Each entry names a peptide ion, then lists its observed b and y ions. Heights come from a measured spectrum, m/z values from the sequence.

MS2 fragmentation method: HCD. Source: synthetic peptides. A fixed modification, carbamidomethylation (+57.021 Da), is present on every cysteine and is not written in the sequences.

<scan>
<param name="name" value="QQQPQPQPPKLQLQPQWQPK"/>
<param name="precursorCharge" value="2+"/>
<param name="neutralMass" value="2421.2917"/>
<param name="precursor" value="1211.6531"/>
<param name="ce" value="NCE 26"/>
<mz_array>244.166 257.124 372.224 385.183 482.236 558.303 610.294 783.415 794.454 835.406 907.010 911.473 1019.565 1026.045 1083.595 1090.074 1147.624 1152.616 1511.833 1587.901 1639.891 1813.012</mz_array>
<intensity_array>23 14 18 24 9 15 26 78 13 32 14 9 100 11 11 39 15 11 9 63 24 24</intensity_array>
<assignment>"y2" "b2" "y3" "b3" "b4" "y4" "b5" "y6" "y13^2" "b7" "y15^2" "y7" "y17^2" "b17^2" "y18^2" "b18^2" "y19^2" "y9" "b13" "y13" "b14" "y15"</assignment>
</scan>

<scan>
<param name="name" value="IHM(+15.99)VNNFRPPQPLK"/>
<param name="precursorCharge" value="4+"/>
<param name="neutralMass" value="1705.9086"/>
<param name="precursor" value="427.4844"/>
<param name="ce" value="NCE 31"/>
<mz_array>147.113 179.128 199.596 249.131 251.150 260.197 306.152 340.211 343.508 357.250 363.174 398.186 418.261 491.795 497.254 514.758 531.949 548.817 563.285 582.361 605.838 611.297 611.811 679.414 724.367 725.340</mz_array>
<intensity_array>56 7 3 2 62 26 9 2 4 100 5 46 28 42 26 19 3 31 5 3 8 21 21 14 4 8</intensity_array>
<assignment>"y1" "y3^2" "b3^2" "b4^2" "b2" "y2" "b5^2" "y6^2" "b8^3" "y3" "b6^2" "b3" "y7^2" "y8^2" "b4" "b8^2" "y13^3" "y9^2" "b9^2" "y5" "y10^2" "b5" "b10^2" "y6" "b12^2" "b6"</assignment>
</scan>

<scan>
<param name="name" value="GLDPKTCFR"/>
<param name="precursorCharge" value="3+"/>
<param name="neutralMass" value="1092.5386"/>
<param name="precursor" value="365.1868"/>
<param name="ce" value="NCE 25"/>
<mz_array>171.113 175.119 286.140 292.136 322.187 356.184 383.193 404.710 462.224 482.218 518.766 583.266 711.361 808.413</mz_array>
<intensity_array>12 2 2 1 1 8 1 100 8 4 1 29 9 1</intensity_array>
<assignment>"b2" "y1" "b3" "y4^2" "y2" "y5^2" "b4" "y6^2" "y7^2" "y3" "y8^2" "y4" "y5" "y6"</assignment>
</scan>

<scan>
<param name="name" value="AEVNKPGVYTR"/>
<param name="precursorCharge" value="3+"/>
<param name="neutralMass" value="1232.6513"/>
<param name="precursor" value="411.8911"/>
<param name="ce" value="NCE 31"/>
<mz_array>175.119 201.087 276.167 410.737 439.230 467.759 517.293 538.298 581.814 595.320 692.373 820.468</mz_array>
<intensity_array>15 20 5 9 11 13 6 5 7 8 100 7</intensity_array>
<assignment>"y1" "b2" "y2" "y7^2" "y3" "y8^2" "y9^2" "y4" "y10^2" "y5" "y6" "y7"</assignment>
</scan>

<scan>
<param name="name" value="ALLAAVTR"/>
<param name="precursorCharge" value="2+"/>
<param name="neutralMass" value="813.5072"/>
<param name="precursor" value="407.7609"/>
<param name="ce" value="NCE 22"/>
<mz_array>175.119 185.128 223.640 276.167 298.213 315.700 369.250 372.242 375.235 440.287 446.272 517.309 539.355 630.393 743.477</mz_array>
<intensity_array>2 75 1 4 26 33 8 4 14 3 53 91 1 100 1</intensity_array>
<assignment>"y1" "b2" "y4^2" "y2" "b3" "y6^2" "b4" "y7^2" "y3" "b5" "y4" "y5" "b6" "y6" "y7"</assignment>
</scan>

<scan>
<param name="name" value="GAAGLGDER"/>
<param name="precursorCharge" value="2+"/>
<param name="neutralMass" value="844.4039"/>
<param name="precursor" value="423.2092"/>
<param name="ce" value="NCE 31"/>
<mz_array>129.066 175.119 200.103 257.124 295.151 304.162 419.188 476.210 589.294 646.315 717.353</mz_array>
<intensity_array>48 19 14 13 7 100 7 70 30 83 47</intensity_array>
<assignment>"b2" "y1" "b3" "b4" "y5^2" "y2" "y3" "y4" "y5" "y6" "y7"</assignment>
</scan>

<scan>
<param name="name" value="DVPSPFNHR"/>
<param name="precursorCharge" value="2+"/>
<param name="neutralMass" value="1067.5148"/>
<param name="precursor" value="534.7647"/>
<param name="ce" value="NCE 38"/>
<mz_array>175.119 215.103 287.148 312.178 335.675 379.191 426.221 427.717 573.289 670.342 757.374 854.427</mz_array>
<intensity_array>27 6 1 6 66 17 15 9 25 100 40 58</intensity_array>
<assignment>"y1" "b2" "y4^2" "y2" "y5^2" "y6^2" "y3" "y7^2" "y4" "y5" "y6" "y7"</assignment>
</scan>

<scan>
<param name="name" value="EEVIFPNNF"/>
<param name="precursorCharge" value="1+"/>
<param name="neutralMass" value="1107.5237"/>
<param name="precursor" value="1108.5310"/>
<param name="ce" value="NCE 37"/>
<mz_array>166.086 259.092 280.129 358.161 394.172 471.245 491.225 638.293</mz_array>
<intensity_array>4 100 12 58 9 3 30 6</intensity_array>
<assignment>"y1" "b2" "y2" "b3" "y3" "b4" "y4" "y5"</assignment>
</scan>

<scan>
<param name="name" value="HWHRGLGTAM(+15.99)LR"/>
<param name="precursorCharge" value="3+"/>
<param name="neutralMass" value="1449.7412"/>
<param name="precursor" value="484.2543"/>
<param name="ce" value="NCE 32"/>
<mz_array>175.119 288.203 309.156 324.146 337.667 394.209 473.244 495.779 506.276 508.762 564.309 607.323 657.348 664.345 777.429 834.450</mz_array>
<intensity_array>20 5 6 36 2 5 10 4 2 8 66 5 100 10 2 5</intensity_array>
<assignment>"y1" "y2" "b4^2" "b2" "b5^2" "b6^2" "b8^2" "y9^2" "y4" "b9^2" "y10^2" "y5" "y11^2" "y6" "y7" "y8"</assignment>
</scan>

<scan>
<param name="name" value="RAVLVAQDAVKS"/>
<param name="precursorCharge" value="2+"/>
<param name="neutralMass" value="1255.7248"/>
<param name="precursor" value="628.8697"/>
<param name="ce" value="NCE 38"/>
<mz_array>228.146 234.145 305.705 327.214 333.213 369.735 404.250 427.248 440.298 462.767 512.301 519.277 539.366 610.404 647.336 718.373 738.462 853.489 924.526 1023.595</mz_array>
<intensity_array>2 58 13 5 5 4 3 10 17 1 1 2 59 29 1 1 9 100 62 30</intensity_array>
<assignment>"b2" "y2" "b6^2" "b3" "y3" "b7^2" "y4" "b8^2" "b4" "b9^2" "b10^2" "y5" "b5" "b6" "y6" "y7" "b7" "b8" "b9" "b10"</assignment>
</scan>